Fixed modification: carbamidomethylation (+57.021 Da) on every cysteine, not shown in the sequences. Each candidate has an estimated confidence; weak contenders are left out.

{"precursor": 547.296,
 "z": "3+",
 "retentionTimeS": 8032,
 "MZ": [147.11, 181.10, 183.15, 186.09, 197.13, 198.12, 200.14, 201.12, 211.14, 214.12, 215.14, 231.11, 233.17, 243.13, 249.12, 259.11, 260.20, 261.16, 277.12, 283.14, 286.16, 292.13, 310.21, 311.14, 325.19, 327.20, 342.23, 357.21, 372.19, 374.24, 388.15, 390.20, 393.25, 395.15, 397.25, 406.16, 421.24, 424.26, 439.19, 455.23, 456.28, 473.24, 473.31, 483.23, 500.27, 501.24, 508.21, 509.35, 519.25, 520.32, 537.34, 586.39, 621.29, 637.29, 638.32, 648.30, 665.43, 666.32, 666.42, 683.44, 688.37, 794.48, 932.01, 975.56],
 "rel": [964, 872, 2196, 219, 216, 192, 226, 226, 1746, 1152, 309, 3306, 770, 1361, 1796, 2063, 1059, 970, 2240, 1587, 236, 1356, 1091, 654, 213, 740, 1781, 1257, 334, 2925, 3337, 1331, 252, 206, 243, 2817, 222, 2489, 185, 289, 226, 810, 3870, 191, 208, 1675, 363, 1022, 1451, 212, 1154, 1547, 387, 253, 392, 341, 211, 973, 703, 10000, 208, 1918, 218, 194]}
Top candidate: EFELFYQPIVNLK (firm, 99%)
Formula: C80H118N16O21
Monoisotopic mass: 1638.8657 Da
Explained intensity: 83%
Cleavages seen: 10 of 12
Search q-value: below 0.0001
Observed mass: 1638.866 Da
Fragment assignments: {"y1": 147.11, "y2": 260.20, "y3": 374.24, "y4": 473.31, "y5": 586.39, "y6": 683.44, "y6^2+": 342.23, "b2": 277.12, "b3": 406.16, "b4": 519.25, "b5": 666.32, "y3-NH3": 357.21, "y4-NH3": 456.28, "y6-NH3": 666.42, "y7-NH3": 794.48, "b2-H2O": 259.11, "b3-H2O": 388.15, "b4-H2O": 501.24, "b5-H2O": 648.30, "a2": 249.12, "a5": 638.32, "PI-CO internal": 183.15, "PI internal": 211.14, "VN internal": 214.12, "EL-CO internal": 215.14, "LF-CO internal": 233.17, "EL internal": 243.13, "LF internal": 261.16, "FY-CO internal": 283.14, "YQ internal": 292.13, "PIV internal": 310.21, "FY internal": 311.14, "IVN internal": 327.20, "FEL-H2O internal": 372.19, "FEL internal": 390.20, "PIVN internal": 424.26}

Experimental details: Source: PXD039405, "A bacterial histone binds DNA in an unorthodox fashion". The sample: organism: Bdellovibrio bacteriovorus; material: cells; extract: whole cell extract; method: Q Exactive, HCD, 120 min gradient. Protease for the digest: trypsin. Peptide fragmentation: HCD.